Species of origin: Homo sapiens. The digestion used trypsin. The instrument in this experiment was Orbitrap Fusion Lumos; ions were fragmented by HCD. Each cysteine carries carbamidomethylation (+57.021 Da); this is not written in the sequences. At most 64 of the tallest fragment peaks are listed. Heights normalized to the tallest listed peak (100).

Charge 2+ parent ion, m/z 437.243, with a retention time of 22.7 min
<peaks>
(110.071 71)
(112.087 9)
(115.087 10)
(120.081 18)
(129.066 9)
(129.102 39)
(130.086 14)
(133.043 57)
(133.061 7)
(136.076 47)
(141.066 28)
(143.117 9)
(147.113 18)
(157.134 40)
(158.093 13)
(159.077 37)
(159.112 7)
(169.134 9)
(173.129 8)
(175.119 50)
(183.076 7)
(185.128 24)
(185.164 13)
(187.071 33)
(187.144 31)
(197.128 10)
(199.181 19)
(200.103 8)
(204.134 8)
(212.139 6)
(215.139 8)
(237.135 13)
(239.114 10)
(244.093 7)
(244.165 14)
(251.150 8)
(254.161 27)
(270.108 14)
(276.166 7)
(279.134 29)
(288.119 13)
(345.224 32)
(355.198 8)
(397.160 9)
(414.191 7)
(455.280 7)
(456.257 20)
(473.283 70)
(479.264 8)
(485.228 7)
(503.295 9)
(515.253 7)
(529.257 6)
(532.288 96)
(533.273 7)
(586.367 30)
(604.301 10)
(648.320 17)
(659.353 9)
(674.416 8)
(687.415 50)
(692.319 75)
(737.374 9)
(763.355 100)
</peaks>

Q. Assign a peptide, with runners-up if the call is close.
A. GETIQGLR [confident]

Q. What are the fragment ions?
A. 175.119 y1, 345.224 y3, 473.283 y4, 586.367 y5, 687.415 y6, 187.071 b2, 288.119 b3, 529.257 b5, 158.093 y1-NH3, 456.257 y4-NH3, 270.108 b3-H2O, 159.077 a2, 112.087 immonium R-NH3

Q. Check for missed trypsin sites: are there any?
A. None.